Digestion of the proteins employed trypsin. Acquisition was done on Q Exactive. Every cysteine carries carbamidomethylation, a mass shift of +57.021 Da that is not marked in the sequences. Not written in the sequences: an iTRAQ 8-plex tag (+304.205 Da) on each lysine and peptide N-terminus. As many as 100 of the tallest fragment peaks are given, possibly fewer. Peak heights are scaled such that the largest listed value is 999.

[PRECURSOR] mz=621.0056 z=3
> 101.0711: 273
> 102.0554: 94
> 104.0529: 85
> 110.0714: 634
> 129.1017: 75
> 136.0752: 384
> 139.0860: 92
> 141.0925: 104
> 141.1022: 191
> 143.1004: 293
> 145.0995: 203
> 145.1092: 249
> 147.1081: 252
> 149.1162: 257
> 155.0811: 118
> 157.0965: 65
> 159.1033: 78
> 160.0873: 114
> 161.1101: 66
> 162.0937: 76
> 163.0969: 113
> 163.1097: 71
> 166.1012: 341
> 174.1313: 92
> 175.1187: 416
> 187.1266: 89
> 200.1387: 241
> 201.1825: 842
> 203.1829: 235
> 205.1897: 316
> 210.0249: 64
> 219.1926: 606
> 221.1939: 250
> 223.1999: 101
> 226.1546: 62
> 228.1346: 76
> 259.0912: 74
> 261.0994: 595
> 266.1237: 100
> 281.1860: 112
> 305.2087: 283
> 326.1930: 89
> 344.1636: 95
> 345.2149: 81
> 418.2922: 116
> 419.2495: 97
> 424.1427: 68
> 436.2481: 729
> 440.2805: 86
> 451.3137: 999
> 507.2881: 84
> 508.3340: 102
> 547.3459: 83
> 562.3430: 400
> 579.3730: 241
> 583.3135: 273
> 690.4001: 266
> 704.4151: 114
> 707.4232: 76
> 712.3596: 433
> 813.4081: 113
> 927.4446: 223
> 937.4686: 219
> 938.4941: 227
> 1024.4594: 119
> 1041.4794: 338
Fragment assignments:
451.3137 y(1)
579.3730 y(2)
707.4232 y(3)
436.2481 b(1)
583.3135 b(2)
712.3596 b(3)
813.4081 b(4)
927.4446 b(5)
1041.4794 b(6)
562.3430 y(2)-NH3
690.4001 y(3)-NH3
1024.4594 b(6)-NH3
101.0711 imm. Q
102.0554 imm. E
104.0529 imm. M
305.2087 tag ion
Top candidate: MFETNNLQQK
Match confidence: 99%
Modifications: only the fixed ones | Elemental formula: C67[13C]14H133N21[15N]2O24S | Calculated monoisotopic mass: 1860.0025 Da | Explained intensity: 34% | Bond coverage: 9 of 9 | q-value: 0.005 | From protein: Glutathione S-transferase (A7XZW3) | Residues: 103-112 | Protein's organism: Ctenopharyngodon idella